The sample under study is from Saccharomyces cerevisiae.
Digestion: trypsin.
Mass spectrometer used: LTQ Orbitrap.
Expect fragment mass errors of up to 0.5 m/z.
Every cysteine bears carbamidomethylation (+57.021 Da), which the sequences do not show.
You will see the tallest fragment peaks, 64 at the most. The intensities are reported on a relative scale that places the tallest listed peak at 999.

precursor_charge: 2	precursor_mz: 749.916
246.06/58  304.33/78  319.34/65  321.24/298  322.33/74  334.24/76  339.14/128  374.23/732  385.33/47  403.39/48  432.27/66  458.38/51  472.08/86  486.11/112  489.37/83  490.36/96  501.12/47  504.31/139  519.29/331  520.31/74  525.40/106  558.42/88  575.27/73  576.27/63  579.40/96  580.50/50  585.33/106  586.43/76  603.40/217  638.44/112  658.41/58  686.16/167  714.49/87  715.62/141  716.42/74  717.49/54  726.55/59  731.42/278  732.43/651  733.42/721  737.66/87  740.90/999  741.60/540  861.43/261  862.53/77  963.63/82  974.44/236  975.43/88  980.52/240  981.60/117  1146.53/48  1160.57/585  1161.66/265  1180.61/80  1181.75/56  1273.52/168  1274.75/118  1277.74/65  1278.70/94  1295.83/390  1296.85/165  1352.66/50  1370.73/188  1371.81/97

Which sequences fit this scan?
KPLWILNDSLDGK
Reliability: almost certain

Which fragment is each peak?
y3 319.34
b3-H2O 321.24
b3 339.14
y4 432.27
y5 519.29
y5 M+1 520.31
b4 525.40
b5 638.44
y12^2 686.16
b6-H2O 733.42
p-H2O^2 740.90
y8 861.43
y8 M+1 862.53
y9 974.44
y9 M+1 975.43
b8 980.52
b8 M+1 981.60
y10 1160.57
y10 M+1 1161.66
b10 1180.61
b10 M+1 1181.75
y11 1273.52
b11-H2O 1277.74
b11-NH3 1278.70
b11 1295.83
b11 M+1 1296.85
y12 1370.73
y12 M+1 1371.81

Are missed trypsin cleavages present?
Missed sites: 0.

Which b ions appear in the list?
b3, b4, b5, b8, b10 and b11.